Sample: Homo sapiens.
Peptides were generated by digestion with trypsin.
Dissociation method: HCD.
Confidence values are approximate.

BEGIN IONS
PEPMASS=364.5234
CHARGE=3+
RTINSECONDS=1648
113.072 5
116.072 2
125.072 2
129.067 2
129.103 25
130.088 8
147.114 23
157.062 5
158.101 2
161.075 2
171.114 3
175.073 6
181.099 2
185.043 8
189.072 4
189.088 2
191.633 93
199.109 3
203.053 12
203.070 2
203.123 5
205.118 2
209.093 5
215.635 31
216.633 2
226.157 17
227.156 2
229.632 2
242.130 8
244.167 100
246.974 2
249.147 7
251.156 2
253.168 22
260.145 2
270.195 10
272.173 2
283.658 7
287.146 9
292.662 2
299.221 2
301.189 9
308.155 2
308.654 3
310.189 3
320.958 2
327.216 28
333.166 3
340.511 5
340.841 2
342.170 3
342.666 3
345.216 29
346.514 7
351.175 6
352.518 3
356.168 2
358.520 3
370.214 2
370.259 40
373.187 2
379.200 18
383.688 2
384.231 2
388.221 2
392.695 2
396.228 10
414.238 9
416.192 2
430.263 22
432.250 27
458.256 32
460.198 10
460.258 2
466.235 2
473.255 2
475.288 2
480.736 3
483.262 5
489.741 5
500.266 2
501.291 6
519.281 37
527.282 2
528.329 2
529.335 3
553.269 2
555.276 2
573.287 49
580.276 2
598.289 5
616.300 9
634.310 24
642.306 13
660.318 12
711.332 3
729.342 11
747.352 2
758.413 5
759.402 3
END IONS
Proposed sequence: LRGMDSSTPK
Reliability: confident
Runners-up: none in contention
Molecular formula: C44H78N14O16S; Share of listed intensity explained: 61%; Cleavages seen: 9 of 9; Observed mass: 1090.548 Da
Interpreted peaks: 129.103: y1-H2O | 130.088: y1-NH3 | 147.114: y1 | 157.062: int. SS-H2O | 161.075: int. GM-CO | 171.114: int. TP-CO | 175.073: int. SS | 181.099: int. TP-H2O | 189.072: int. GM | 189.088: int. ST | 199.109: int. TP | 226.157: y2-H2O | 229.632: b4^2 | 244.167: y2 | 253.168: b2-NH3 | 260.145: y5^2 | 270.195: b2 | 287.146: b5^2 | 299.221: a3 | 308.654: y6-H2O^2 | 310.189: b3-NH3 | 327.216: b3 | 345.216: y3 | 358.520: precursor-H2O^3 | 414.238: y4-H2O | 416.192: b8-NH3^2 | 430.263: a4 | 432.250: y4 | 458.256: b4 | 460.198: int. RGMD | 480.736: y9-H2O^2 | 489.741: y9^2 | 519.281: y5 | 555.276: b5-H2O | 573.287: b5 | 616.300: y6-H2O | 634.310: y6 | 642.306: b6-H2O | 660.318: b6 | 729.342: b7-H2O | 747.352: b7